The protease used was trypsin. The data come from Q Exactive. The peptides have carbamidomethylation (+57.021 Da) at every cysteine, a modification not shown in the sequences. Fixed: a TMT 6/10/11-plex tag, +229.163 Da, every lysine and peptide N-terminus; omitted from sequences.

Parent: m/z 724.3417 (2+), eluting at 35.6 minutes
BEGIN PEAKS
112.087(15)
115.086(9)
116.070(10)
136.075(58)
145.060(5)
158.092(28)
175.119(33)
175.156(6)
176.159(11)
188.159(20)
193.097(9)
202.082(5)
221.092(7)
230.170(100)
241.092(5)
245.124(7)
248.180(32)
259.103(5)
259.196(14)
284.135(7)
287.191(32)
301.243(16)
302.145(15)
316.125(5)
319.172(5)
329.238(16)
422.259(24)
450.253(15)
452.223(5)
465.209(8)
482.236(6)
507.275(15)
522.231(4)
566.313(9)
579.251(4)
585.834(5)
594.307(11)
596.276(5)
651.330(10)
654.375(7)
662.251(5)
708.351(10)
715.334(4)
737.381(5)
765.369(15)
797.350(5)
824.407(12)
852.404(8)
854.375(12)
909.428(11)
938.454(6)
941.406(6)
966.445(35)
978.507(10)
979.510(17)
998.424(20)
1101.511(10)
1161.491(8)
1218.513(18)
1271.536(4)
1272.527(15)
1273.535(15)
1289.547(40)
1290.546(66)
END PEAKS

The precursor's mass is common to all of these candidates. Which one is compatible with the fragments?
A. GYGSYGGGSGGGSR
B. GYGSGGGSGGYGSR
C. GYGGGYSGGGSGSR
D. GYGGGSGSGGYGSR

Selected: B, GYGSGGGSGGYGSR. Match counts for b and y ions: 10 for A, 19 for B, 8 for C and 15 for D.

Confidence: high
Explained peaks:
175.119 y1 +R
319.172 y3 +GS
482.236 y4 +Y
596.276 y6 +GG
797.350 y9 +GGS
854.375 y10 +G
941.406 y11 +S
998.424 y12 +G
1161.491 y13 +Y
287.191 b1 +G
450.253 b2 +Y
507.275 b3 +G
594.307 b4 +S
651.330 b5 +G
708.351 b6 +G
765.369 b7 +G
852.404 b8 +S
909.428 b9 +G
966.445 b10 +G
158.092 y1-17
245.124 y2-17
302.145 y3-17
465.209 y4-17
522.231 y5-17
579.251 y6-17
259.196 a1
422.259 a2
566.313 a4
737.381 a7
824.407 a8
938.454 a10
715.334 precursor-18^2+
145.060 internal-GS
193.097 internal-YG-28
202.082 internal-GSG
221.092 internal-YG
259.103 internal-GSGG
112.087 R-17 immonium
136.075 Y immonium
230.170 cleaved tag